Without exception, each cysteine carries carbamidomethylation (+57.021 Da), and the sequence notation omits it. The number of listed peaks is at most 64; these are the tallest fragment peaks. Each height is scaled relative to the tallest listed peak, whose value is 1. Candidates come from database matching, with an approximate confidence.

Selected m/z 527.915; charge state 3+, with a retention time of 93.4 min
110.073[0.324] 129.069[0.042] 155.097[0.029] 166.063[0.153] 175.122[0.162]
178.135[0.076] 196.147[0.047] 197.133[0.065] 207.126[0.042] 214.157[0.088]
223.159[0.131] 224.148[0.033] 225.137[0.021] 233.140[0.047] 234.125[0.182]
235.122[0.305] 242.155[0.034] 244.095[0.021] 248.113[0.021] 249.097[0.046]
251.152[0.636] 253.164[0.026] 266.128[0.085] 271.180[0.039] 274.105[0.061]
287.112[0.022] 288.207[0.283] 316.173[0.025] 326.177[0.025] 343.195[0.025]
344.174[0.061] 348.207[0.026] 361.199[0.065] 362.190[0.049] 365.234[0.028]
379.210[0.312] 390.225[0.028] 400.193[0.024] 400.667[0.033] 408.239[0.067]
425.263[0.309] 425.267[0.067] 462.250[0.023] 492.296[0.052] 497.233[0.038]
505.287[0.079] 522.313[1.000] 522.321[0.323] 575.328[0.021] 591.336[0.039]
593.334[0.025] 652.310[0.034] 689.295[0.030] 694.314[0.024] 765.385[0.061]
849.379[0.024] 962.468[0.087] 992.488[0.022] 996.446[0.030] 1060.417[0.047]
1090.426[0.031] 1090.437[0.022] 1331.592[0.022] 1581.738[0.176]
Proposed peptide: TGHLLQS(ph)S(ph)LPRGR (25%) / T(ph)GHLLQSS(ph)LPRGR (5%) / another sequence or form (70%)
Fragment matches, assuming the first: 110.073 is imm H; 175.122 is y1; 400.667 is b7-NH3++; 492.296 is internal HLLQ; 522.313 is b5; 765.385 is y6; 962.468 is y8-H3PO4; 1060.417 is y8; 1581.738 is precursor

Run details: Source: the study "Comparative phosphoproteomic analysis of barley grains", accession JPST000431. The study asks how abscisic acid signalling through protein phosphorylation changes during after-ripening, when barley seed dormancy is lost. Phosphoproteomes of embryos from barley grains were compared. The sample: organism: Hordeum vulgare; material: seed embryo; extract: phosphopeptide enrichment (HAMMOC). Digestion enzyme: trypsin. Acquisition instrument: TripleTOF 5600.